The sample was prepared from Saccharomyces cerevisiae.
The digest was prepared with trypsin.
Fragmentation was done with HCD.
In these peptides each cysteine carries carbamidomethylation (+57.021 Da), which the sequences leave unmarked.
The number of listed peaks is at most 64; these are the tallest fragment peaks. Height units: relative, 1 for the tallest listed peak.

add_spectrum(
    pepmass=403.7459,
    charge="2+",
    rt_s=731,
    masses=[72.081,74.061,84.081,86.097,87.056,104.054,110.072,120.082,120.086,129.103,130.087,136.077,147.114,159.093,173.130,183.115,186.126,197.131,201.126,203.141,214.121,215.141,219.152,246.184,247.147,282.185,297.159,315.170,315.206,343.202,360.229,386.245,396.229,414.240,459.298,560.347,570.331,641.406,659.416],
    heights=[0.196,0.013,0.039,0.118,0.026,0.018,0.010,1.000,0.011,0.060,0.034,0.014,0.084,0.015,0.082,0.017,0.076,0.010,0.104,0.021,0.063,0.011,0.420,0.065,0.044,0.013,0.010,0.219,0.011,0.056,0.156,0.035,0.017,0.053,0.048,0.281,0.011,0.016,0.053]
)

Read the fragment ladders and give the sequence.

For precursor m/z 403.7459 and charge 2+: neutral mass 805.477 Da.

From a start of water plus a proton (19.018), the y ions read from the C-terminal end:
y1 147.114: +128.096 = K
y2 246.184: +99.070 = V
y3 360.229: +114.045 = N
y4 459.298: +99.069 = V
y5 560.347: +101.049 = T
y6 659.416: +99.069 = V
Step from the last y ion to MH+: 147.07 = F

The peptide FVTVNVK is the match, with a theoretical mass of 805.470 Da.

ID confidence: firm
Ion assignments:
120.082 → imm(F)
219.152 → a2
560.347 → y5
315.170 → int(TVN)
72.081 → imm(V)
360.229 → y3
201.126 → int(VT)
147.114 → y1
173.130 → int(VT-CO)
186.126 → int(VN-CO)
246.184 → y2
214.121 → int(VN)
129.103 → y1-H2O
343.202 → y3-NH3
414.240 → int(VTVN)
659.416 → y6
459.298 → y4
247.147 → b2
84.081 → imm(K-NH3)
130.087 → y1-NH3
87.056 → imm(N)
183.115 → int(VT-H2O)
641.406 → y6-H2O
74.061 → imm(T)
297.159 → int(TVN-H2O)